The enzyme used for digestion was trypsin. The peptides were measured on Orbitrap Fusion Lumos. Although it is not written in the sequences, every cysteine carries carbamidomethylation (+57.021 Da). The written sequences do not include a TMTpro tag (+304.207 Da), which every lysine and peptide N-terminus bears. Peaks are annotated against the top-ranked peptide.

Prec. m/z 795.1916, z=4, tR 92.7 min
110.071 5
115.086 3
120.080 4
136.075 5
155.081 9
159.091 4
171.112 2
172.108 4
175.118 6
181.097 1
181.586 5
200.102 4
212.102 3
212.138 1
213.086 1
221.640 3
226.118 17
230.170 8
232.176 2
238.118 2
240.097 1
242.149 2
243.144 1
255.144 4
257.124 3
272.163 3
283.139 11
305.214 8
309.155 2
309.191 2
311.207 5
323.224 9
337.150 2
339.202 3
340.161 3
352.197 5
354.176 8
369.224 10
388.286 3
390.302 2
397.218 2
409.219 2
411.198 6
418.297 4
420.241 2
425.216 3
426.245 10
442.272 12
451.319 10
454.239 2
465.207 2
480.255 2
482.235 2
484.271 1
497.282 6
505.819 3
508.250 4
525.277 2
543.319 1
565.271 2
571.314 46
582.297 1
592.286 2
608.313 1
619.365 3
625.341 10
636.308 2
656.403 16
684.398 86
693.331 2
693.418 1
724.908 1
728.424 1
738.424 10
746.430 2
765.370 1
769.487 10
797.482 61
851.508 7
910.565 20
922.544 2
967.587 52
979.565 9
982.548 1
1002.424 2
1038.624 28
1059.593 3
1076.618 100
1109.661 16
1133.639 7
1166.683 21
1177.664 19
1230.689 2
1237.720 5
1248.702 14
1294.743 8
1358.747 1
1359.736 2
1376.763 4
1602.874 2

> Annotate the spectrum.
imm. H 110.071; internal GP 155.081; internal LG 171.112; internal QA-CO 172.108; y(1) 175.118; internal QA 200.102; internal GPG 212.102; b(1)(2+) 221.640; internal PQ 226.118; internal LQ 242.149; y(2)-NH3 255.144; internal QQ 257.124; internal GPQ 283.139; cleaved tag 305.214; internal PGAL 339.202; y(3)-NH3 352.197; internal PQQ 354.176; y(3) 369.224; y(4)-NH3 409.219; internal GPQQ 411.198; internal PQQA 425.216; y(4) 426.245; b(1) 442.272; y(5)-NH3 480.255; y(5) 497.282; internal PGAGPQ 508.250; a(2) 543.319; b(2) 571.314; y(6)-NH3 608.313; b(10)(2+) 619.365; y(6) 625.341; a(3) 656.403; b(3) 684.398; b(13)(2+) 724.908; y(7) 738.424; a(4) 769.487; b(4) 797.482; y(8) 851.508; b(5) 910.565; y(9) 922.544; b(6) 967.587; y(10) 979.565; b(7) 1038.624; y(11)-NH3 1059.593; y(11) 1076.618; b(8) 1109.661; b(9) 1166.683; y(12) 1177.664; y(13)-H2O 1230.689; b(10) 1237.720; y(13) 1248.702; b(11) 1294.743; y(14)-H2O 1358.747; y(14)-NH3 1359.736; y(14) 1376.763

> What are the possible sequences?
HELLLGAAGAGPGAGPQQATPGALLQAGPPR
Confidence in the match: very strong
Next best: nothing close